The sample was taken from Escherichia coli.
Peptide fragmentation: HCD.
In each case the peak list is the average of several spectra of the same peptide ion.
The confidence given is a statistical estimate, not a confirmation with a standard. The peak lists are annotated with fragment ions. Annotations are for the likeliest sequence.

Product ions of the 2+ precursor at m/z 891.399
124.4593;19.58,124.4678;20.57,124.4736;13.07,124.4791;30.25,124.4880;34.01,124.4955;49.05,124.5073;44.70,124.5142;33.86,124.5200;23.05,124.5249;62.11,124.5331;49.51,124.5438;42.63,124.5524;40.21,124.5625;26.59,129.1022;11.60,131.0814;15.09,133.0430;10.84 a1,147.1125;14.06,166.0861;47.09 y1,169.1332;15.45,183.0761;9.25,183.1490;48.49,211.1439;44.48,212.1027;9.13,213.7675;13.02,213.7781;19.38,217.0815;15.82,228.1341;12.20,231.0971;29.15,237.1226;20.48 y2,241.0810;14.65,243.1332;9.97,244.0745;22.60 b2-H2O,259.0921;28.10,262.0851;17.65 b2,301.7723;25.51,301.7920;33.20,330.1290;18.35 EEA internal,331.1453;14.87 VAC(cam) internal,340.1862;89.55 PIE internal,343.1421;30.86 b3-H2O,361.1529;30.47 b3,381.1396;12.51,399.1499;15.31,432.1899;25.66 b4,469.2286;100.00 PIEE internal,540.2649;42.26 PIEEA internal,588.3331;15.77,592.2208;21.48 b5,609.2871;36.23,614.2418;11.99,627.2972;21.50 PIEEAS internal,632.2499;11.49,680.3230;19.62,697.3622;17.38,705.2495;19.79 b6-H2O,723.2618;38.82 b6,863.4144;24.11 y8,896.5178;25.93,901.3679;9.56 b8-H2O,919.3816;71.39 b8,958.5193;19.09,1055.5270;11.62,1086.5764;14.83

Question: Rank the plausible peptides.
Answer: C(cam)TVAC(cam)MPVPIEEASAF
P(correct): 99%